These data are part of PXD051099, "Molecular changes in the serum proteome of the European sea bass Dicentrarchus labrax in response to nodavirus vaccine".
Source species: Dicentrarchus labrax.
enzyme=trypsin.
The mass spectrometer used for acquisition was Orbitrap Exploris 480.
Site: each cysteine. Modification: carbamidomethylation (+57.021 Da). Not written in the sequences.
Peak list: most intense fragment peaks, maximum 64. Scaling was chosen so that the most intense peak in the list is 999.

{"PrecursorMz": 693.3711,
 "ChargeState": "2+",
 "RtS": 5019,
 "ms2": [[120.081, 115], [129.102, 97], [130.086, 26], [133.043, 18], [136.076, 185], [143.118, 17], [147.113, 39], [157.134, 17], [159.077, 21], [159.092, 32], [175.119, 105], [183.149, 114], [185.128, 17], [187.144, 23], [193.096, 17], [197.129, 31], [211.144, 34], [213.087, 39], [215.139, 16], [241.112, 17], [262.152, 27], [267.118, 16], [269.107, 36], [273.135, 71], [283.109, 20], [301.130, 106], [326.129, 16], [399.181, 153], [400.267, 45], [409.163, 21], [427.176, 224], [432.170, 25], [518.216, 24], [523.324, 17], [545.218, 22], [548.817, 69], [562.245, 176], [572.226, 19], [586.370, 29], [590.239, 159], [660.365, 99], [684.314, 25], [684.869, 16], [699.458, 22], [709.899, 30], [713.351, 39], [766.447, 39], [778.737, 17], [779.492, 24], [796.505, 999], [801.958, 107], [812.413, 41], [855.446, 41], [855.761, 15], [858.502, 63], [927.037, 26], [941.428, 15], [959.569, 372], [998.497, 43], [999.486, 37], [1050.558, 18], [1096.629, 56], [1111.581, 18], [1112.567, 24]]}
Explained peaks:
m/z 175.12: y(1)+
m/z 586.37: y(5)+
m/z 699.46: y(6)+
m/z 796.51: y(7)+
m/z 959.57: y(8)+
m/z 1096.63: y(9)+
m/z 548.82: y(9)++
m/z 159.08: b(2)+
m/z 427.18: b(4)+
m/z 590.24: b(5)+
m/z 1112.57: b(10)+
m/z 409.16: b(4)-H2O+
m/z 572.23: b(5)-H2O+
m/z 399.18: a(4)+
m/z 562.25: a(5)+
m/z 157.13: int. LA-CO
m/z 183.15: int. PL-CO
m/z 185.13: int. LA
m/z 211.14: int. PL
m/z 241.11: int. MH-CO
m/z 269.11: int. MH
m/z 273.14: int. HY-CO
m/z 301.13: int. HY
m/z 326.13: int. GMH
m/z 432.17: int. MHY
m/z 523.32: int. PLAQL
m/z 136.08: imm. Y
Proposed sequence: TGMHYPLAQLVR (prob. 0.99)
Elemental formula: C62H100N18O16S
Mass error: -0.6 ppm
Share of listed intensity explained: 70%
Cleavages seen: 8 of 11
Source protein: Vitellogenin domain-containing protein (apobb.1, A0A8C4GX89)